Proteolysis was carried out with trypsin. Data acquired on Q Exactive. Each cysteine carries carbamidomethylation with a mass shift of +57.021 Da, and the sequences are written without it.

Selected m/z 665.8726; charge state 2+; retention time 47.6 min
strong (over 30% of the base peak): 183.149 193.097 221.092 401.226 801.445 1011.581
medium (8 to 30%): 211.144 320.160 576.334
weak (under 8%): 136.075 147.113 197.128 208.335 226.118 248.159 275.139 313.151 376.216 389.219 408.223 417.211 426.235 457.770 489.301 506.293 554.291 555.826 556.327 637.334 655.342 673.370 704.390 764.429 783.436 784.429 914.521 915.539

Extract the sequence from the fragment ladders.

Given a precursor m/z of 665.8726 and a charge of 2+, the neutral mass equals 1329.731 Da.

y ladder (C-terminus first), start = water + proton (19.018):
y1 147.113: +128.095 = K
y2 248.159: +101.046 = T
y3 376.216: +128.057 = Q
y4 489.301: +113.085 = L/I
y5 576.334: +87.033 = S
y6 704.390: +128.056 = Q
y7 801.445: +97.055 = P
y8 914.521: +113.076 = L/I
y9 1011.581: +97.060 = P
Between the last y ion and the whole peptide (MH+): 319.16 = a gap that fits R + Y (order open)

b ladder as read from the N-terminus, with a proton (1.007) as the base:
b2 221.092: +220.085 = a gap that fits G + Y (order open)
b3 320.160: +99.068 = V
b4 417.211: +97.051 = P

Sequence with mass gaps: [220.085 Da]VPLPQSLQTK. I and L are not distinguished.

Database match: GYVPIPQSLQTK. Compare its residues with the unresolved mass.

220.085 = GY (calculated 220.085)
Total: 1329.729 Da calculated, 1329.731 Da from the precursor.

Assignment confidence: almost certain, 99%
Assignments: 147.113 y1+ | 248.159 y2+ | 376.216 y3+ | 489.301 y4+ | 576.334 y5+ | 704.390 y6+ | 801.445 y7+ | 401.226 y7++ | 914.521 y8+ | 457.770 y8++ | 1011.581 y9+ | 506.293 y9++ | 555.826 y10++ | 221.092 b2+ | 320.160 b3+ | 417.211 b4+ | 783.436 y7-H2O+ | 193.097 a2+ | 389.219 a4+ | 183.149 internal PI-CO | 197.128 internal VP | 211.144 internal PI | 226.118 internal PQ | 313.151 internal PQS | 426.235 internal IPQS | 554.291 internal PQSLQ | 655.342 internal PQSLQT | 136.075 imm. Y | 556.327 y10++ iso1